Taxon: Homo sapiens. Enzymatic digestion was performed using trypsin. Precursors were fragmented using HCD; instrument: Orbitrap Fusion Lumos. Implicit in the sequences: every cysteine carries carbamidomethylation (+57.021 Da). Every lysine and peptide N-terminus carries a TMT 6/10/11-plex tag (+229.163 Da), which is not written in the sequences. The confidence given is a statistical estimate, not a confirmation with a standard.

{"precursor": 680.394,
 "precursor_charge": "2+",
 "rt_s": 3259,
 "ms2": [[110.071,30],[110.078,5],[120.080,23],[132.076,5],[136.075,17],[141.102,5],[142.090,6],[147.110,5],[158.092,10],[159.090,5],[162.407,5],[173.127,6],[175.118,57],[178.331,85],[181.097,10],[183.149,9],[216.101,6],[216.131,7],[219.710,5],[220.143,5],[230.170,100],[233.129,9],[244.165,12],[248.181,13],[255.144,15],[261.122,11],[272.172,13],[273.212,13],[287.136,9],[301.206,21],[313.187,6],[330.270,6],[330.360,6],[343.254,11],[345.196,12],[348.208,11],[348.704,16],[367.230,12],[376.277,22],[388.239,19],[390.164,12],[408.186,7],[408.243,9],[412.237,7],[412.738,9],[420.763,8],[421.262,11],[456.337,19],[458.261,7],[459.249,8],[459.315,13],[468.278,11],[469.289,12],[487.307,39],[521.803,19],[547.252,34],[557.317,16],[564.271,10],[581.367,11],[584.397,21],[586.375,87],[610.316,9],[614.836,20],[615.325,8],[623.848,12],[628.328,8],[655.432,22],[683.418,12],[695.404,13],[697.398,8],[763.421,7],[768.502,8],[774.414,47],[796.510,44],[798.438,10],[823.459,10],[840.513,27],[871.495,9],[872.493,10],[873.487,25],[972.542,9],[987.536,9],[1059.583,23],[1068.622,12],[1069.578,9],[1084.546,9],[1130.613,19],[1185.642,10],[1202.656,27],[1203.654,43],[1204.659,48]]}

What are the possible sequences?
ASVVPLPYER
Assignment confidence: almost certain

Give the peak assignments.
y1 = 175.118, y4 = 564.271, y6 = 774.414, y7 = 873.487, y8 = 972.542, y9 = 1059.583, b1 = 301.206, b2 = 388.239, b3 = 487.307, b4 = 586.375, b6 = 796.510, y1-NH3 = 158.092, y2-NH3 = 287.136, y4-NH3 = 547.252, a1 = 273.212, a3 = 459.315, int PYE = 390.164, Y immonium = 136.075, tag ion = 230.170

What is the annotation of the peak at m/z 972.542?
The ion y8 accounts for m/z 972.542: the last 8 residues (VVPLPYER), charge 1+.

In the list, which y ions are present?
y1, y4, y6, y7, y8 and y9.